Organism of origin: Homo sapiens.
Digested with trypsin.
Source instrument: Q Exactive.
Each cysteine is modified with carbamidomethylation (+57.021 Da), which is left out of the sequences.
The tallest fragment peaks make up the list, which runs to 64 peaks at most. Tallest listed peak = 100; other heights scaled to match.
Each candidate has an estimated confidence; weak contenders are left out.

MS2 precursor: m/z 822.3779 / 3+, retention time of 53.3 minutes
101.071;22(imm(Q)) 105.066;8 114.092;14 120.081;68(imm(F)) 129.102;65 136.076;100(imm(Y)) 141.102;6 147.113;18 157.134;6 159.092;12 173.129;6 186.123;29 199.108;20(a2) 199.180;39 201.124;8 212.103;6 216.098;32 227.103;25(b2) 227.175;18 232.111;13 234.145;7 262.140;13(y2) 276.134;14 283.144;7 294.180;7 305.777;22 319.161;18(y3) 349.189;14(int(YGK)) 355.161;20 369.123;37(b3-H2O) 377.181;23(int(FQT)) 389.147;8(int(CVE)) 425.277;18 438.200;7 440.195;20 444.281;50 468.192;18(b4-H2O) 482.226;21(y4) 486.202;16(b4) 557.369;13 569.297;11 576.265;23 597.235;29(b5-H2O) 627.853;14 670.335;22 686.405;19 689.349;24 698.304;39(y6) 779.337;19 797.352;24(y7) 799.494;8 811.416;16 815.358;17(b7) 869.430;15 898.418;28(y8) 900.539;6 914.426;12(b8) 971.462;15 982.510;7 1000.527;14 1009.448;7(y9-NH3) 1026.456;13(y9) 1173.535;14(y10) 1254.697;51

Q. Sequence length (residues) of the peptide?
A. It contains 21 residues.

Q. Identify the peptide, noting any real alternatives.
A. EPCVESLVSQYFQTVTDYGKD, probability 0.99

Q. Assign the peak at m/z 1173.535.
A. The ion observed at m/z 1173.535 is y10. It represents the last 10 residues (FQTVTDYGKD), charge 1+.